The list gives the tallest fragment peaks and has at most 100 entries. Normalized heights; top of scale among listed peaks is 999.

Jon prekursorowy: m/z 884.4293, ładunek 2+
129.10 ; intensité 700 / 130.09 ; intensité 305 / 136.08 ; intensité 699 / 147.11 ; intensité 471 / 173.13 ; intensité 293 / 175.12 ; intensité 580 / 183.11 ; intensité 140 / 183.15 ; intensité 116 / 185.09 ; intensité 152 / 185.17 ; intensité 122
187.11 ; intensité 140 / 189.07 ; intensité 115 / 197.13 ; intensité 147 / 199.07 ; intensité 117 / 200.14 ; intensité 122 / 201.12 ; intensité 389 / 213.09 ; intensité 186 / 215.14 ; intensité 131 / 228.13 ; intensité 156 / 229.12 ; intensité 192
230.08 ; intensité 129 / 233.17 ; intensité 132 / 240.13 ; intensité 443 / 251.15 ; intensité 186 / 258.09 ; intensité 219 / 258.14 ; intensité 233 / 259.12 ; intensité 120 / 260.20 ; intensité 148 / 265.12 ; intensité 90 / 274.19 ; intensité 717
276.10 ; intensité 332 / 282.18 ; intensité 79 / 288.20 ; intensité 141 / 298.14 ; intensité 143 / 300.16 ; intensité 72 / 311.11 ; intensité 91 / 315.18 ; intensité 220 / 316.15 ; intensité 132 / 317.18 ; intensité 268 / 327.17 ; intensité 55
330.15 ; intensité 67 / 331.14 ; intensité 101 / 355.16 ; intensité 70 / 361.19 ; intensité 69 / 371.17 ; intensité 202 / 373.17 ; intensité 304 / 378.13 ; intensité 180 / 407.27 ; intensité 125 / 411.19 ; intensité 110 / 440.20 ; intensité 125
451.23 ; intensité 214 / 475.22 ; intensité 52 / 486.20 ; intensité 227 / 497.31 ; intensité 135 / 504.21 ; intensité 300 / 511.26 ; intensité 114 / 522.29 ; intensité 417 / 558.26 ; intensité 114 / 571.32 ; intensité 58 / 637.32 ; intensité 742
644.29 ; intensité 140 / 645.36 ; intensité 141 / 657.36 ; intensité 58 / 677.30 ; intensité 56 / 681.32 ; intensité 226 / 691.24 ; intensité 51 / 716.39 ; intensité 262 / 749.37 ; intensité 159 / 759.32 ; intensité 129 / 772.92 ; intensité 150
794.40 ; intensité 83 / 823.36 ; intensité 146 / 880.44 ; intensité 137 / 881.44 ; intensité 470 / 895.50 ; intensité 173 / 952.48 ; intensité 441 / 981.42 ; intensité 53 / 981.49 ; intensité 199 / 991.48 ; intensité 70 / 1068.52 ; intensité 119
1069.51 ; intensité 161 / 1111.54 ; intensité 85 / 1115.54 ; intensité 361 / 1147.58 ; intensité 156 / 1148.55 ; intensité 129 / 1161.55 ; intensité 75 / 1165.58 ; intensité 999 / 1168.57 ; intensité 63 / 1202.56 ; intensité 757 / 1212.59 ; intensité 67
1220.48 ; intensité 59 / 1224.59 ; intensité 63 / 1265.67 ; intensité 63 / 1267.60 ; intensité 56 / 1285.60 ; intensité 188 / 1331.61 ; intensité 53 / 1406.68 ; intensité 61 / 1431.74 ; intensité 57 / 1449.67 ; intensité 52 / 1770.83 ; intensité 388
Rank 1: MGSLDVPSTGSVN(deam)DFLK
Confidence: 0.99
Other possibilities: n/a
Calculated mass: 1766.8397 Da
Error: +2.5 ppm
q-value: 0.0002
Neutral mass: 1766.844 Da
Stretches of unproven order: M1-G2, L4-V6, G10-V12
Peak identities: 129.10 y(1)-H2O; 130.09 y(1)-NH3; 147.11 y(1); 189.07 b(2); 240.13 internal GSL-H2O; 258.09 b(3)-H2O; 258.14 internal GSL; 260.20 y(2); 276.10 b(3); 298.14 internal SLD-H2O; 316.15 internal SLD; 373.17 internal GSLD; 378.13 internal N(deam)DF; 407.27 y(3); 486.20 b(5)-H2O; 522.29 y(4); 637.32 y(5); 880.44 y(8); 981.49 y(9); 1068.52 y(10); 1148.55 y(11)-NH3; 1165.58 y(11)

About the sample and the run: Sample origin: Schistosoma mansoni. Sample conditions: material: male posterior third (back end); time: adult, 45 days after mouse infection; sex: male. Protease for the digest: trypsin.